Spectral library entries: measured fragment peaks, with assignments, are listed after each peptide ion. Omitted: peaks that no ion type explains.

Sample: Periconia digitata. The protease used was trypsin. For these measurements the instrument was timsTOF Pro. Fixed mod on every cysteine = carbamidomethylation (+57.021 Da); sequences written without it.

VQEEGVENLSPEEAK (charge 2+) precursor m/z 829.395
```text
- 486.217 (2) b4;
- 543.241 (1) b5;
- 573.283 (7) y5;
- 642.304 (4) b6;
- 660.315 (9) y6;
- 771.346 (2) b7;
- 887.445 (4) y8;
- 981.456 (1) b9-NH3;
- 998.471 (5) b9;
- 1016.488 (6) y9;
- 1085.505 (5) b10;
- 1115.559 (2) y10;
- 1172.575 (3) y11;
- 1301.623 (2) y12;
- 1430.664 (6) y13;
- 1440.653 (1) b13;
- 1558.710 (6) y14;
- 1657.780 (100) p
```
Certainty: 99%

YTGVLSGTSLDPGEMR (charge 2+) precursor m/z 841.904
```text
- 371.224 (2) int. TGVL;
- 393.208 (4) a4;
- 421.206 (4) b4;
- 506.296 (2) a5;
- 534.290 (5) b5;
- 589.272 (18) y5;
- 603.309 (3) b6-H2O;
- 621.323 (3) b6;
- 660.334 (2) b7-H2O;
- 678.338 (1) b7;
- 704.298 (5) y6;
- 761.383 (2) b8-H2O;
- 779.388 (2) b8;
- 817.377 (3) y7;
- 848.405 (1) b9-H2O;
- 866.423 (2) b9;
- 904.419 (9) y8;
- 979.499 (2) b10;
- 1005.461 (6) y9;
- 1062.487 (11) y10;
- 1094.521 (6) b11;
- 1149.522 (18) y11;
- 1262.604 (11) y12;
- 1418.687 (1) y14;
- 1519.729 (1) y15;
- 1682.794 (100) p
```
Certainty: 99%

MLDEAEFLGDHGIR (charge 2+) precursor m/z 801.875
```text
- 360.157 (1) b3;
- 482.281 (4) y4;
- 489.195 (2) b4;
- 557.783 (1) y10 2+;
- 560.239 (3) b5;
- 654.325 (11) y6;
- 661.285 (1) a6;
- 689.274 (4) b6;
- 767.410 (7) y7;
- 836.345 (4) b7;
- 914.476 (8) y8;
- 949.432 (1) b8;
- 1043.526 (5) y9;
- 1114.559 (5) y10;
- 1243.607 (4) y11;
- 1358.630 (6) y12;
- 1471.722 (5) y13;
- 1602.750 (100) p
```
Certainty: 99%

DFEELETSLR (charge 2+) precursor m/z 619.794
```text
- 235.104 (25) a2;
- 263.100 (6) b2;
- 374.136 (5) b3-H2O;
- 375.235 (10) y3;
- 392.141 (15) b3;
- 476.277 (41) y4;
- 493.185 (8) a4;
- 503.172 (5) b4-H2O;
- 521.181 (33) b4;
- 587.311 (8) y5-H2O;
- 605.320 (97) y5;
- 610.792 (11) p-H2O 2+;
- 634.269 (4) b5;
- 700.390 (4) y6-H2O;
- 718.404 (100) y6;
- 763.299 (4) b6;
- 829.445 (9) y7-H2O;
- 847.445 (98) y7;
- 958.478 (18) y8-H2O;
- 976.488 (89) y8
```
Certainty: 99%